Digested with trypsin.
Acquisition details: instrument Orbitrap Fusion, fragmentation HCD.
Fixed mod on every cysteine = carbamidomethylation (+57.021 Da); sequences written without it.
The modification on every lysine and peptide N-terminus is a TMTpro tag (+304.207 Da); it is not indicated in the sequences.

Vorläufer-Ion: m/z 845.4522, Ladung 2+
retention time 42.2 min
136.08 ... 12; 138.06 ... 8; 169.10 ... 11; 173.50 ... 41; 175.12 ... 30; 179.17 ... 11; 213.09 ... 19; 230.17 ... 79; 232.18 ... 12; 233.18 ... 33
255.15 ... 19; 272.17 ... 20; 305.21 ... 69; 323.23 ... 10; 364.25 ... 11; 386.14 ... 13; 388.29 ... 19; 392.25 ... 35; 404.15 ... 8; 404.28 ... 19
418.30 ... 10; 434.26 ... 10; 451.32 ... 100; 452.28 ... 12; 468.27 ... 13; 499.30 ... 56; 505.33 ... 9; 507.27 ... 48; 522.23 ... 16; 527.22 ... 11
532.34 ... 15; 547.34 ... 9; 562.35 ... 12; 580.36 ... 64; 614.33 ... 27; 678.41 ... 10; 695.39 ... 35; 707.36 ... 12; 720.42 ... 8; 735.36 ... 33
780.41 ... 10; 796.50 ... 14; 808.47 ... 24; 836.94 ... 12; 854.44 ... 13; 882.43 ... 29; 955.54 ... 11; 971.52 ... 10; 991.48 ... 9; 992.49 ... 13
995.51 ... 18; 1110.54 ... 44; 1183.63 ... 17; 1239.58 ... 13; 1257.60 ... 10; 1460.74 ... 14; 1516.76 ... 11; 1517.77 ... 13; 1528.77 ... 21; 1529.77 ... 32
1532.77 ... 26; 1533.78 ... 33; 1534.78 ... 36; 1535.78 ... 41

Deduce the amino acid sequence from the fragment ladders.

At charge 2+, a precursor m/z of 845.4522 gives a neutral mass of 1688.890 Da.

In the y series, reading runs from the C-terminus and begins at water plus a proton (19.018):
y1 451.32: +432.30 = K(+304.21)
y2 580.36: +129.04 = E
y3 695.39: +115.03 = D
y4 808.47: +113.08 = L/I
y5 955.54: +147.07 = F
y? 1183.63: +228.09 = a gap (could be M + P, or N + N, in either order)
Subtracting the last y ion from MH+: 506.27 = a gap (could be A + M, or D + S, after taking off the terminal +304.21, in either order)

b series read N-terminus first; origin at a proton (1.007):
b1 392.25: +391.24 = S with the terminal +304.21
b2 507.27: +115.02 = D
b? 735.36: +228.09 = a gap (could be M + P, or N + N, in either order)
b? 882.43: +147.07 = F
b? 995.51: +113.08 = L/I
b? 1110.54: +115.03 = D
b? 1239.58: +129.04 = E
Going from the last b ion to the whole peptide (MH+ minus water): 432.31 = K(+304.21)

Together the steps give SD(228.09 Da)FLDEK, with each open stretch written as its mass. Any L could be I.

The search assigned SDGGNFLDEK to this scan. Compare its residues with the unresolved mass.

The gap of 228.09 is GGN, calculated 228.086.
Peptide mass: 1688.887 Da (calculated).

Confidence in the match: 0.99
Peaks accounted for:
451.32	y(1)
580.36	y(2)
695.39	y(3)
808.47	y(4)
955.54	y(5)
1183.63	y(8)
392.25	b(1)
507.27	b(2)
735.36	b(5)
882.43	b(6)
995.51	b(7)
1110.54	b(8)
1239.58	b(9)
562.35	y(2)-H2O
364.25	a(1)
707.36	a(5)
854.44	a(6)
836.94	precursor-NH3 2+
305.21	whole tag